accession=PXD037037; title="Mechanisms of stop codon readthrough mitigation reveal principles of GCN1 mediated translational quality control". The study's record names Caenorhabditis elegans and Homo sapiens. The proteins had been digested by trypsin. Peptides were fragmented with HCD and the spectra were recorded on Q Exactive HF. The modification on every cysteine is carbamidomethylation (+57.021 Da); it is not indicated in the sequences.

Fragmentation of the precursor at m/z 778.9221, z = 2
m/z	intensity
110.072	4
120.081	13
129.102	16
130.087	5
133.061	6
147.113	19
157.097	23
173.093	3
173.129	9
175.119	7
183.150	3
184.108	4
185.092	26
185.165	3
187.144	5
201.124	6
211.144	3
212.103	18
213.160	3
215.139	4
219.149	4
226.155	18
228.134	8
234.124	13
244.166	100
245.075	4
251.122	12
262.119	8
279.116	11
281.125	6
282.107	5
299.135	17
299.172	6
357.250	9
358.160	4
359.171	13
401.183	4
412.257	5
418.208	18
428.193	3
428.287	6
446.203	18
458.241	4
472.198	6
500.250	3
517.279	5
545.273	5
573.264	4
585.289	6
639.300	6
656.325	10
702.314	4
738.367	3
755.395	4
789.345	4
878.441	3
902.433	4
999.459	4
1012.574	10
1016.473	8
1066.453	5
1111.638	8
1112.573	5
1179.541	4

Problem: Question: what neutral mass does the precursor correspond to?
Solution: The neutral mass is 1555.830 Da, from (m/z − 1.00728) × 2.

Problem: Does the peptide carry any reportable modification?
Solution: None.

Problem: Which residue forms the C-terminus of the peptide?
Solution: The residue is lysine (K).

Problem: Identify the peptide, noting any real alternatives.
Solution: SPNFVDELNIAIPK 0.99

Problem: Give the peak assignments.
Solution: 147.113 y1, 244.166 y2, 357.250 y3, 428.287 y4, 1012.574 y9, 1111.638 y10, 185.092 b2, 299.135 b3, 446.203 b4, 545.273 b5, 789.345 b7, 902.433 b8, 1016.473 b9, 129.102 y1-H2O, 130.087 y1-NH3, 226.155 y2-H2O, 281.125 b3-H2O, 282.107 b3-NH3, 428.193 b4-H2O, 157.097 a2, 418.208 a4, 517.279 a5, 183.150 int(IP-CO), 184.108 int(PN-CO), 211.144 int(IP), 212.103 int(PN), 228.134 int(LN), 234.124 int(NF-CO), 245.075 int(DE), 262.119 int(NF), 299.172 int(NIA), 358.160 int(DEL), 359.171 int(PNF), 412.257 int(LNIA), 458.241 int(PNFV), 573.264 int(PNFVD), 702.314 int(PNFVDE), 120.081 F immonium

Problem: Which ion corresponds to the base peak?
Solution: m/z 244.166 is assigned as y2, that is, the last 2 residues (PK), charge 1+.

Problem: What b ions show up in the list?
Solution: b2, b3, b4, b5, b7, b8 and b9.

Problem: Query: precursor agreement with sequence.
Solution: Computed m/z 778.9196, giving +3.2 ppm error.

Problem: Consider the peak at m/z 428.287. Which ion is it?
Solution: That's y4 at m/z 428.287, in other words the last 4 residues (AIPK), charge 1+.